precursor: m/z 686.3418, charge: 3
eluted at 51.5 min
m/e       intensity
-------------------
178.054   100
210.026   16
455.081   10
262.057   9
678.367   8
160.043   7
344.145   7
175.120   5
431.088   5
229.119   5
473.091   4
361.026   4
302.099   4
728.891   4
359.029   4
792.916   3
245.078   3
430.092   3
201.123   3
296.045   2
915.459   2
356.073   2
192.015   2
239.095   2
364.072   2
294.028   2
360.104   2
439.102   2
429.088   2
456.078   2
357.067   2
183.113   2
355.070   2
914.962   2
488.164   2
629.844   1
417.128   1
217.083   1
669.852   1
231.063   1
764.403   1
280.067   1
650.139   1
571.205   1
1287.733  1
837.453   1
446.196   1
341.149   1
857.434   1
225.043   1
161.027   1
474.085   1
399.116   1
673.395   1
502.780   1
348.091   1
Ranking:
1) LDDEGATPPSASGATPMKRR: probable, 90%
Modified residues: none
Chemical formula: C84H141N27O31S
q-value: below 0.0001
Protein: Uncharacterized protein (LtaPh_3535400, A0A640KU25)
Position in protein: 306-325
Protein's organism: Leishmania tarentolae
Neutral mass: 2056.004 Da
Marked peaks:
- 175.120: y1+
- 201.123: a2+
- 229.119: b2+
- 344.145: b3+
- 629.844: y12++
- 669.852: y13-NH3++
- 678.367: y13++
- 728.891: y14++
- 764.403: y15++
- 792.916: y16++
- 857.434: y17++
- 914.962: y18++
- 915.459: y18++ iso1

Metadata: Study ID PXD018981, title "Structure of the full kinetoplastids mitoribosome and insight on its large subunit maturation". The study covers Leishmania tarentolae and Trypanosoma cruzi cruzi. Cleaved with trypsin. Recorded on Q Exactive.